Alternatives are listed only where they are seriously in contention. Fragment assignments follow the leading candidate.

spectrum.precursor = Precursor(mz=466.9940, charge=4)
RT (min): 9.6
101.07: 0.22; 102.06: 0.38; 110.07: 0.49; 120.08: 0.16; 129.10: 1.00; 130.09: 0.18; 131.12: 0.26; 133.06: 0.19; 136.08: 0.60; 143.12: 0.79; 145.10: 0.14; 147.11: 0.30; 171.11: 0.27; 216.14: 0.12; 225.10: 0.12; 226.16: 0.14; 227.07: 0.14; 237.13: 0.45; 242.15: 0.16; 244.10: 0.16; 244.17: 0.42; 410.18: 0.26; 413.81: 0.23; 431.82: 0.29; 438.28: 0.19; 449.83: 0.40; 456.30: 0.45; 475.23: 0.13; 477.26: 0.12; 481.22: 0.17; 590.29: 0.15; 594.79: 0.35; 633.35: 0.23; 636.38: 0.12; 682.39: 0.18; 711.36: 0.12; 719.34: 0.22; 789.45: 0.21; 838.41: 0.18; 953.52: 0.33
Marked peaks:
* 147.11 = y1 +K
* 244.17 = y2 +P
* 636.38 = y5 +YTK
* 953.52 = y8 +PGY
* 477.26 = y8(2+)
* 633.35 = y11(2+) +PSK
* 242.15 = b2 +LQ
* 129.10 = y1-18
* 130.09 = y1-17
* 226.16 = y2-18
* 101.07 = imm Q
* 136.08 = imm Y
Best hit: LQDQDPSKPGYYTKPK
Probability: 90%
Molecular formula: C84H129N21O27 | Calculated mass: 1863.9367 Da | Error: +5.5 ppm | Share of listed intensity explained: 35% | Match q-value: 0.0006 | Protein match: Genetic interactor of prohibitins 3, mitochondrial (GEP3, Q08622) | Observed mass: 1863.947 Da

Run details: The sample originates from Saccharomyces cerevisiae. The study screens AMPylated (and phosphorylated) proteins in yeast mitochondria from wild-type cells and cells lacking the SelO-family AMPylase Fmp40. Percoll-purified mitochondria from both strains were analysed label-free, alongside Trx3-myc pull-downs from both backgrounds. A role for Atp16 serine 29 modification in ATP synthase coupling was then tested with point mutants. The sample: material: mitochondria; genotype: fmp40 deletion; method: Orbitrap Exploris 480, DDA positive mode. The proteins had been digested by trypsin. The fragmentation method was HCD.